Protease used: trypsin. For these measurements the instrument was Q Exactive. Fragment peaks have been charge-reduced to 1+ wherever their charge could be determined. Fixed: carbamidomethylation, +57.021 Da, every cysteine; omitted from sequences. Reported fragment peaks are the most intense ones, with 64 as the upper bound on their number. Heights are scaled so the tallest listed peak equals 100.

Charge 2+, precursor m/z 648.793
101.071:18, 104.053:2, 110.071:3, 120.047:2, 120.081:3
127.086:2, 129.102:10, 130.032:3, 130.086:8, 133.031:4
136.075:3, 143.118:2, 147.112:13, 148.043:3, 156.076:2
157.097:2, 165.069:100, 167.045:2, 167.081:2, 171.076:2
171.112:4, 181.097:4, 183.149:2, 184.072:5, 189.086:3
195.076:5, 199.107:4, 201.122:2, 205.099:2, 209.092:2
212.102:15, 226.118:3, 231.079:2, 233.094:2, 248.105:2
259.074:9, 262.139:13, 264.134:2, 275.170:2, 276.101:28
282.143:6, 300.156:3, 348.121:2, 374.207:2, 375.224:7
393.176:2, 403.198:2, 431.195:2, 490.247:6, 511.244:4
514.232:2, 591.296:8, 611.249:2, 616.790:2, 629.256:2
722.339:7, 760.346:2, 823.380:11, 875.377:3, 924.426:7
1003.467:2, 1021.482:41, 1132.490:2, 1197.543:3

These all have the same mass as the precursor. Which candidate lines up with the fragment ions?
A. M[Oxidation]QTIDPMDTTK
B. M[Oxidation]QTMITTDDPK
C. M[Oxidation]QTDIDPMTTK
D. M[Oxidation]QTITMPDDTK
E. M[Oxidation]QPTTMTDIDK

M[Oxidation]QPTTMTDIDK, candidate E. For the b and y ions, the match counts are 4 for A, 5 for B, 4 for C, 4 for D and 11 for E.

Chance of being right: 99%
Annotation: [(101.071, "Imm-Q"), (104.053, "Imm-M"), (120.047, "a1"), (129.102, "y1-H2O"), (130.086, "y1-NH3"), (147.112, "y1"), (171.112, "int PT-CO"), (181.097, "int PT-H2O"), (199.107, "int PT"), (205.099, "int TM-CO"), (212.102, "b2-CH4SO"), (226.118, "int QP"), (233.094, "int TM"), (248.105, "a2"), (259.074, "b2-NH3"), (262.139, "y2"), (276.101, "b2"), (282.143, "int PTT-H2O"), (300.156, "int PTT"), (348.121, "int MTD"), (375.224, "y3"), (431.195, "int PTTM"), (490.247, "y4"), (511.244, "y9 2+"), (591.296, "y5"), (616.790, "prec-CH4SO 2+"), (722.339, "y6"), (823.380, "y7"), (924.426, "y8"), (1003.467, "y9-H2O"), (1021.482, "y9")]